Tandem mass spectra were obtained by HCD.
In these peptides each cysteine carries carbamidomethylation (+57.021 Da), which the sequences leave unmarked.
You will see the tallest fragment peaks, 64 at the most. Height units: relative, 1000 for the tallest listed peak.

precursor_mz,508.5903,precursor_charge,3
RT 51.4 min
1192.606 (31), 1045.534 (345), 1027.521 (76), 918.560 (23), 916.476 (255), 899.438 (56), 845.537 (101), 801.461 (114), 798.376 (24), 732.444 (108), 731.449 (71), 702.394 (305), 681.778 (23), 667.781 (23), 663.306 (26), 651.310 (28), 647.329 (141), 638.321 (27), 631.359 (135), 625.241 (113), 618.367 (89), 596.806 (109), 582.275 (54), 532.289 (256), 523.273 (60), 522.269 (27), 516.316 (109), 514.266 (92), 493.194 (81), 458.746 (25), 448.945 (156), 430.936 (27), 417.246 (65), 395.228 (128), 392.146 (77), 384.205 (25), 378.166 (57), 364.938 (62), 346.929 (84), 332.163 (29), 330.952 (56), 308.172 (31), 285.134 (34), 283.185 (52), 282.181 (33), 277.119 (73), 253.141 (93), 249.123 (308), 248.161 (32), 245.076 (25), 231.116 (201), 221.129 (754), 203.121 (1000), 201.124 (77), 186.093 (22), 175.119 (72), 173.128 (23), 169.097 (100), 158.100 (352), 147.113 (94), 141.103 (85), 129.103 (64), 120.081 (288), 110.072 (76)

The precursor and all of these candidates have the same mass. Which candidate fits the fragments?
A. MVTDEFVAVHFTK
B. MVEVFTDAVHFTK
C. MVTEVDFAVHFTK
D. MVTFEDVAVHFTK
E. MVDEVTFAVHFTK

D (MVTFEDVAVHFTK).

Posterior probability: 0.99
Ion assignments: 110.072 H immonium, 120.081 F immonium, 129.103 y1-H2O, 147.113 y1, 173.128 int(VT-CO), 201.124 int(VT), 203.121 a2, 221.129 int(TF-CO), 231.116 b2, 245.076 int(ED), 248.161 y2, 249.123 int(TF), 277.119 int(FE), 285.134 int(HF), 308.172 int(AVH), 332.163 b3, 378.166 int(TFE), 384.205 int(VHF), 392.146 int(FED), 395.228 y3, 458.746 y8(2+), 493.194 int(TFED), 514.266 y9-H2O(2+), 523.273 y9(2+), 532.289 y4, 596.806 y10(2+), 631.359 y5, 638.321 y11-H2O(2+), 647.329 y11(2+), 702.394 y6, 801.461 y7, 916.476 y8, 1027.521 y9-H2O, 1045.534 y9, 1192.606 y10